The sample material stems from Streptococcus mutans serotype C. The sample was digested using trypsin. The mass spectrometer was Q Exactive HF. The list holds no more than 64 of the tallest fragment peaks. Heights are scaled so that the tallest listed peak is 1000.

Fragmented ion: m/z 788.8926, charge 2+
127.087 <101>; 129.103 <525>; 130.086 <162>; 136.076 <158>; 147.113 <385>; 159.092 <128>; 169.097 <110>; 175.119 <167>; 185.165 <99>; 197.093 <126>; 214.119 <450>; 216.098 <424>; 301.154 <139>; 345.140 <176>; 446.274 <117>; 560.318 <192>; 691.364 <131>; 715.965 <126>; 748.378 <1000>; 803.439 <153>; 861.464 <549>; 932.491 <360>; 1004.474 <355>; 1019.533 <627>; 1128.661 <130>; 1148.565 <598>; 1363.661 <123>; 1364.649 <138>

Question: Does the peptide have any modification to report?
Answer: None.

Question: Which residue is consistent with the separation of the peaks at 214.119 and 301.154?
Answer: They sit 87.035 apart, and that matches serine (S) (residue mass 87.032).

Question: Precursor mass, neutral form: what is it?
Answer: By the relation M = (m/z − 1.00728) × 2, M is 1575.771 Da.

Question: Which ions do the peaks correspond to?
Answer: 129.103 [y1-H2O], 130.086 [y1-NH3], 147.113 [y1], 159.092 [imm W], 197.093 [b2-NH3], 214.119 [b2], 216.098 [int. SQ], 301.154 [b3], 345.140 [int. SQE], 446.274 [y3], 560.318 [y4], 691.364 [y5], 748.378 [y6], 861.464 [y7], 932.491 [y8], 1019.533 [y9], 1148.565 [y10], 1363.661 [y12]

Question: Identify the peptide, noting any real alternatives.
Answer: VNSQESALGMNWIK
Match confidence: 99%
Runners-up: -

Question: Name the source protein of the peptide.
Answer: GTP diphosphokinase (IGS65_007020, A0AAX1K114), residues 353 to 366.

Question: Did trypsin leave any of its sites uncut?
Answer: Zero missed sites.

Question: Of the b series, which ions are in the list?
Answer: b2 and b3.